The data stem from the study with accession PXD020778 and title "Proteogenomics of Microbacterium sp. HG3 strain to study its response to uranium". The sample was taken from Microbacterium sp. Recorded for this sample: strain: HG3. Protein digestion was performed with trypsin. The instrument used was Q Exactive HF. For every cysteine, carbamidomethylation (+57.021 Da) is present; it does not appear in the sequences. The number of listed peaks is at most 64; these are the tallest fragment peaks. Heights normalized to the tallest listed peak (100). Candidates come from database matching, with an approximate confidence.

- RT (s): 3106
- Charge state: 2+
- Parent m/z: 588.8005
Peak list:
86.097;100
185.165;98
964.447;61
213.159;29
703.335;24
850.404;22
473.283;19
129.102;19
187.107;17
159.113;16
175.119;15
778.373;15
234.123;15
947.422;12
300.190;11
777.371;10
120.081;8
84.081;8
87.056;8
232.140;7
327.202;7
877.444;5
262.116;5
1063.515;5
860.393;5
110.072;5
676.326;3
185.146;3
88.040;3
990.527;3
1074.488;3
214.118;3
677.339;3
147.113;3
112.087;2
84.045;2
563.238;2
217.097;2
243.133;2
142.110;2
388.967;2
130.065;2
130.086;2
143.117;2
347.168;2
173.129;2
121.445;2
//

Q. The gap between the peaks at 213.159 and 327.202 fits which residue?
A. The step is 114.043; asparagine (N) has residue mass 114.043 and matches it.

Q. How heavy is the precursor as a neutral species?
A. Take the m/z, subtract 1.00728, multiply what remains by 2, and you get 1175.586 Da.

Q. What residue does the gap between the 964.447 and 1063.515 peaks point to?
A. A residue mass of 99.068, that of valine (V), matches the observed gap of 99.068.

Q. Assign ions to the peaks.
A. 175.119: y1 +R, 473.283: y4 +ANL, 703.335: y6 +DD, 850.404: y7 +F, 964.447: y8 +N, 1063.515: y9 +V, 213.159: b2 +LV, 327.202: b3 +N, 947.422: y8-NH3, 185.165: a2, 214.118: internal VN, 234.123: internal NF-CO, 262.116: internal NF, 86.097: immonium L/I, 87.056: immonium N, 88.040: immonium D, 112.087: immonium R-NH3, 120.081: immonium F

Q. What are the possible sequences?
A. LVNFDDANLR (prob. 90%)